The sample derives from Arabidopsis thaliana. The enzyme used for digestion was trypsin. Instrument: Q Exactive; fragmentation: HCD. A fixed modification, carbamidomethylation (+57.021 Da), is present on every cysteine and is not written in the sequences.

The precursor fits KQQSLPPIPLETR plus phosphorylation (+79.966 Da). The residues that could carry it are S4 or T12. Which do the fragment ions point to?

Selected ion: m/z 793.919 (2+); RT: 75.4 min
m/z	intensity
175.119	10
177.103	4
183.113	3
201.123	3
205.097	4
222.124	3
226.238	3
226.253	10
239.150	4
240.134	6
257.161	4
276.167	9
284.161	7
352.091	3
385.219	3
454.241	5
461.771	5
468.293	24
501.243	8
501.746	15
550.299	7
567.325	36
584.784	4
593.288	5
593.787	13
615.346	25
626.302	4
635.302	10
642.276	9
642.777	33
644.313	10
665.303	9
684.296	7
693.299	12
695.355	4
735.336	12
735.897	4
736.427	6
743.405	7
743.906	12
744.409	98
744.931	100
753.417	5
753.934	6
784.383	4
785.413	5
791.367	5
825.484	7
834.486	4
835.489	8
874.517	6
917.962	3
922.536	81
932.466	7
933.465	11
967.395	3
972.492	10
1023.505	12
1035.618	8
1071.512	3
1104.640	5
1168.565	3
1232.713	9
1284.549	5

S4 accounts for y(5) at 615.346, y(8) at 922.536 and b(8) at 972.492, which T12 cannot do. The site turns out to be S4: KQQS(ph)LPPIPLETR.

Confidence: very strong, 99%
Annotation: {"175.12": "y(1)", "276.17": "y(2)", "615.35": "y(5)", "825.48": "y(7)", "922.54": "y(8)", "461.77": "y(8)++", "1035.62": "y(9)", "257.16": "b(2)", "385.22": "b(3)", "665.30": "b(5)", "972.49": "b(8)", "1104.64": "y(10)-H3PO4", "239.15": "b(2)-H2O", "240.13": "b(2)-NH3", "454.24": "b(4)-H3PO4", "567.33": "b(5)-H3PO4", "874.52": "b(8)-H3PO4", "744.93": "precursor-H3PO4++", "785.41": "precursor-NH3++"}